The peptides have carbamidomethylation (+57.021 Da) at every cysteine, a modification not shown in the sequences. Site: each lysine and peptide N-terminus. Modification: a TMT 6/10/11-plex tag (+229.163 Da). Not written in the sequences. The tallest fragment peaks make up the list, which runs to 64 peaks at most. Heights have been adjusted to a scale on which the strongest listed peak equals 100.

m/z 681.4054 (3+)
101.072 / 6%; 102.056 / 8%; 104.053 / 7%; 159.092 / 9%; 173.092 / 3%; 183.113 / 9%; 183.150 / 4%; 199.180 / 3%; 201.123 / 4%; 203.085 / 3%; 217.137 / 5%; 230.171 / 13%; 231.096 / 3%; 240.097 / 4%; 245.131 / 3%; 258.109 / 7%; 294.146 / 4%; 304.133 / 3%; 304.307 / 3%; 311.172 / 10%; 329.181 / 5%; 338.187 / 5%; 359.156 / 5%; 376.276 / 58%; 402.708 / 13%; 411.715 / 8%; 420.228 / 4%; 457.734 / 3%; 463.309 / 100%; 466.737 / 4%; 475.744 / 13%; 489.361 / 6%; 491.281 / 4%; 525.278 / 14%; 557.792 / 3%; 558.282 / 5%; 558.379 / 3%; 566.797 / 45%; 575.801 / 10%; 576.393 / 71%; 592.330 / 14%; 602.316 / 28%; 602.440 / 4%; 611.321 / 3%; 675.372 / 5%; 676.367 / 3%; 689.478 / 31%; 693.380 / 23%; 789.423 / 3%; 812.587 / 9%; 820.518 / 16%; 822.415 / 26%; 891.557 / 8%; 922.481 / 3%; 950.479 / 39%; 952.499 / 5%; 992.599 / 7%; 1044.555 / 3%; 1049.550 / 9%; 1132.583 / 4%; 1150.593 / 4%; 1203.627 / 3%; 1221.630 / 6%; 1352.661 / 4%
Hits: {"AAQLDTSQWPLLLK": "90%"}
Modified residues: only the fixed ones | Molecular formula: C89[13C]8H158N20[15N]2O25 | Precursor mass error: -1.7 ppm | Matched intensity: 14% | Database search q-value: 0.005 | Taxon: Rattus norvegicus | Precursor neutral mass: 2041.194 Da
Annotation:
101.072 / 6% (Imm-Q); 102.056 / 8% (n/a); 104.053 / 7% (n/a); 159.092 / 9% (Imm-W); 173.092 / 3% (n/a); 183.113 / 9% (n/a); 183.150 / 4% (n/a); 199.180 / 3% (n/a); 201.123 / 4% (n/a); 203.085 / 3% (n/a); 217.137 / 5% (n/a); 230.171 / 13% (whole tag); 231.096 / 3% (n/a); 240.097 / 4% (n/a); 245.131 / 3% (n/a); 258.109 / 7% (n/a); 294.146 / 4% (n/a); 304.133 / 3% (n/a); 304.307 / 3% (n/a); 311.172 / 10% (n/a); 329.181 / 5% (n/a); 338.187 / 5% (n/a); 359.156 / 5% (n/a); 376.276 / 58% (y1); 402.708 / 13% (n/a); 411.715 / 8% (n/a); 420.228 / 4% (n/a); 457.734 / 3% (n/a); 463.309 / 100% (n/a); 466.737 / 4% (n/a); 475.744 / 13% (n/a); 489.361 / 6% (y2); 491.281 / 4% (n/a); 525.278 / 14% (n/a); 557.792 / 3% (n/a); 558.282 / 5% (n/a); 558.379 / 3% (n/a); 566.797 / 45% (n/a); 575.801 / 10% (n/a); 576.393 / 71% (n/a); 592.330 / 14% (n/a); 602.316 / 28% (n/a); 602.440 / 4% (y3); 611.321 / 3% (n/a); 675.372 / 5% (n/a); 676.367 / 3% (n/a); 689.478 / 31% (n/a); 693.380 / 23% (n/a); 789.423 / 3% (n/a); 812.587 / 9% (y5); 820.518 / 16% (n/a); 822.415 / 26% (n/a); 891.557 / 8% (n/a); 922.481 / 3% (n/a); 950.479 / 39% (n/a); 952.499 / 5% (n/a); 992.599 / 7% (n/a); 1044.555 / 3% (b8); 1049.550 / 9% (n/a); 1132.583 / 4% (n/a); 1150.593 / 4% (n/a); 1203.627 / 3% (n/a); 1221.630 / 6% (n/a); 1352.661 / 4% (n/a)
Looks chimeric with: NFTTEQVTAMLLSK, charge 3, m/z 681.05; its peaks: y2 (463.31), b2 (491.28), y3 (576.39), b3 (592.33), y4 (689.48), b4 (693.38), y5 (820.52), y6 (891.56), b6 (950.48), y7 (992.60), b7 (1049.55), b8 (1150.59), b9 (1221.63)

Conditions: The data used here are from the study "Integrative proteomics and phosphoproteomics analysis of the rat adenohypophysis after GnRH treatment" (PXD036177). Organism(s): Rattus norvegicus. The sample: material: adenohypophysis; multiplexed conditions: negative control and GnRH (gonadorelin) treated. Protease for the digest: trypsin. Instrument used: Q Exactive HF. Fragmentation used: HCD.